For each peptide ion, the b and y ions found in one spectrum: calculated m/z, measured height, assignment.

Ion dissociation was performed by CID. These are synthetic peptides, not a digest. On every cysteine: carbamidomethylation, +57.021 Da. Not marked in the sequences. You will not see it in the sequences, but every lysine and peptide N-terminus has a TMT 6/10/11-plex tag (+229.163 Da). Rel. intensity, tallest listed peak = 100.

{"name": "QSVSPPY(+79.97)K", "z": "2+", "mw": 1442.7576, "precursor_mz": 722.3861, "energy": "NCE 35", "peak_list": [[1086.543, 10, "y7"], [1068.496, 4, "b7"], [999.511, 4, "y6"], [900.443, 32, "y5"], [813.411, 100, "y4"], [716.358, 3, "y3"], [631.361, 81, "b4"], [619.305, 3, "y2"], [544.329, 29, "b3"], [543.775, 1, "y7++"], [445.261, 10, "b2"], [407.209, 1, "y4++"], [376.276, 5, "y1"], [358.229, 11, "b1"]]}

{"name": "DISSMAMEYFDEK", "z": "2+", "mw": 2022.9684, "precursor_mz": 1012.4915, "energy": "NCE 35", "peak_list": [[1679.786, 16, "y12"], [1648.707, 18, "b12"], [1566.702, 36, "y11"], [1519.665, 82, "b11"], [1479.670, 22, "y10"], [1404.638, 14, "b10"], [1392.638, 20, "y9"], [1261.597, 48, "y8"], [1257.569, 32, "b9"], [1190.560, 49, "y7"], [1094.506, 68, "b8"], [1059.520, 32, "y6"], [965.463, 44, "b7"], [930.477, 65, "y5"], [834.423, 70, "b6"], [767.414, 33, "y4"], [763.386, 43, "b5"], [632.345, 29, "b4"], [631.302, 2, "y8++"], [620.345, 19, "y3"], [545.313, 20, "b3"], [505.318, 100, "y2"], [458.281, 23, "b2"], [376.276, 32, "y1"], [345.197, 31, "b1"]]}

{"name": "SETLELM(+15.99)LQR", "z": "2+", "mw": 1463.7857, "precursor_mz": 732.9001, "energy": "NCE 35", "peak_list": [[1019.555, 33, "y8"], [902.503, 33, "b6"], [789.419, 100, "b5"], [676.381, 67, "y5"], [660.377, 33, "b4"], [446.245, 33, "b2"]]}

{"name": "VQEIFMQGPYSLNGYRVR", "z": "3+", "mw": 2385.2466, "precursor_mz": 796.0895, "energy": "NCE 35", "peak_list": [[1422.729, 2, "b10"], [1409.728, 2, "y12"], [1281.670, 9, "y11"], [1224.648, 9, "y10"], [1162.613, 35, "b8"], [1127.596, 2, "y9"], [1106.575, 100, "b17++"], [1105.591, 63, "b7"], [1057.041, 72, "b16++"], [1029.515, 88, "y17++"], [977.533, 49, "b6"], [965.486, 30, "y16++"], [964.532, 14, "y8"], [900.964, 88, "y15++"], [877.500, 19, "y7"], [846.492, 91, "b5"], [844.422, 33, "y14++"], [770.888, 35, "y13++"], [764.416, 86, "y6"], [705.368, 19, "y12++"], [699.424, 72, "b4"], [650.373, 14, "y5"], [641.339, 37, "y11++"], [612.828, 14, "y10++"], [593.352, 9, "y4"], [586.340, 70, "b3"], [564.301, 9, "y9++"], [482.770, 5, "y8++"], [457.297, 19, "b2"], [439.254, 5, "y7++"], [430.288, 5, "y3"], [382.712, 5, "y6++"], [329.239, 26, "b1"], [325.690, 5, "y5++"], [274.187, 5, "y2"]]}

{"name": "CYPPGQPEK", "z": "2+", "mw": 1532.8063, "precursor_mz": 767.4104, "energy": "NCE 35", "peak_list": [[1158.545, 8, "b8"], [1144.620, 14, "y8"], [981.557, 100, "y7"], [932.450, 27, "b6"], [884.504, 23, "y6"], [804.391, 3, "b5"], [787.451, 12, "y5"], [747.370, 2, "b4"], [730.430, 4, "y4"], [650.317, 5, "b3"], [602.371, 56, "y3"], [572.814, 3, "y8++"], [553.264, 56, "b2"], [505.318, 1, "y2"], [491.282, 22, "y7++"], [442.756, 2, "y6++"], [390.201, 38, "b1"], [376.276, 15, "y1"], [365.718, 1, "y4++"]]}

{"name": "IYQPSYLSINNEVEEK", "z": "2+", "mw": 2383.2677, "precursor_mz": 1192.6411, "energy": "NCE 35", "peak_list": [[1879.964, 15, "b14"], [1878.965, 4, "y14"], [1750.906, 100, "y13"], [1653.853, 7, "y12"], [1651.853, 11, "b12"], [1566.821, 10, "y11"], [1522.810, 2, "b11"], [1408.767, 11, "b10"], [1403.758, 33, "y10"], [1294.724, 10, "b9"], [1290.674, 62, "y9"], [1203.642, 12, "y8"], [1181.640, 6, "b8"], [1094.608, 45, "b7"], [1090.558, 47, "y7"], [981.524, 31, "b6"], [976.515, 17, "y6"], [875.957, 8, "y13++"], [862.472, 10, "y5"], [818.461, 15, "b5"], [733.429, 15, "y4"], [731.429, 2, "b4"], [634.361, 98, "y3"], [602.325, 3, "y8++"], [506.318, 27, "b2"], [505.318, 24, "y2"], [376.276, 15, "y1"], [343.254, 7, "b1"]]}

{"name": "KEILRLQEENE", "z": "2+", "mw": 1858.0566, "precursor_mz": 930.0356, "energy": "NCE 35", "peak_list": [[1468.925, 1, "b8"], [1339.883, 4, "b7"], [1272.643, 7, "y10"], [1211.824, 2, "b6"], [1143.600, 18, "y9"], [1098.740, 5, "b5"], [1030.516, 8, "y8"], [942.639, 6, "b4"], [917.432, 3, "y7"], [856.509, 100, "b10++"], [829.555, 7, "b3"], [799.488, 61, "b9++"], [734.966, 38, "b8++"], [716.471, 19, "b2"], [670.445, 31, "b7++"], [648.247, 4, "y5"], [606.416, 9, "b6++"], [587.428, 10, "b1"], [549.874, 9, "b5++"]]}